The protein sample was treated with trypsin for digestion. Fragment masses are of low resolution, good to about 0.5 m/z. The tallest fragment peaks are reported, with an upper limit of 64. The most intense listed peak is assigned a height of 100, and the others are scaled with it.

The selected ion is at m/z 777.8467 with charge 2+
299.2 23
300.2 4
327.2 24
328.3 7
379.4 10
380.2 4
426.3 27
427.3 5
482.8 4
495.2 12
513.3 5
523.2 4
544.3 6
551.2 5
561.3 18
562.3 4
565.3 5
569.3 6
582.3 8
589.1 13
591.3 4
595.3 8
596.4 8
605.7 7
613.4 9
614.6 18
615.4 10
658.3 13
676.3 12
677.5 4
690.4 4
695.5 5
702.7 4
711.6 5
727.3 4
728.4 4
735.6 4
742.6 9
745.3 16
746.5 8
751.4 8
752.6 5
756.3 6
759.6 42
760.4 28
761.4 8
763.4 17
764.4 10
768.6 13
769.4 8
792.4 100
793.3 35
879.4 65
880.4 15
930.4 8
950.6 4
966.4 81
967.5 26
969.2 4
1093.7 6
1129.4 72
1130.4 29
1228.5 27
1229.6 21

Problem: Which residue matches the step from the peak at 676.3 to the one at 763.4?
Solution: The gap comes to 87.1. The residue that fits is serine (S), residue mass 87.0.

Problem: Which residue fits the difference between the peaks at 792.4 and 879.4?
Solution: It works out to 87.0, which fits serine (S) (residue mass 87.0).

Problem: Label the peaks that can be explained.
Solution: 379.4 y_3; 695.5 y_6; 792.4 y_7; 879.4 y_8; 966.4 y_9; 1129.4 y_10; 565.3 y_10^2; 1228.5 y_11; 327.2 b_2; 426.3 b_3; 589.1 b_4; 676.3 b_5; 763.4 b_6; 591.3 y_5-NH3; 658.3 b_5-H2O; 745.3 b_6-H2O; 299.2 a_2; 561.3 a_4; 427.3 b_3 M+1; 677.5 b_5 M+1; 746.5 b_6-H2O M+1; 764.4 b_6 M+1; 793.3 y_7 M+1; 880.4 y_8 M+1; 967.5 y_9 M+1; 1130.4 y_10 M+1; 1229.6 y_11 M+1

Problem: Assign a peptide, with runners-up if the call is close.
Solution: YYVYSSPSNDFGR
How sure: high
Could also be: none in contention

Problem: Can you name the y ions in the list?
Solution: y3, y6, y7, y8, y9, y10 and y11.

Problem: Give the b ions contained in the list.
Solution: b2, b3, b4, b5 and b6.

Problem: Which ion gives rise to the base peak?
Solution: Peak m/z 792.4 -> y_7: the last 7 residues (PSNDFGR), charge 1+.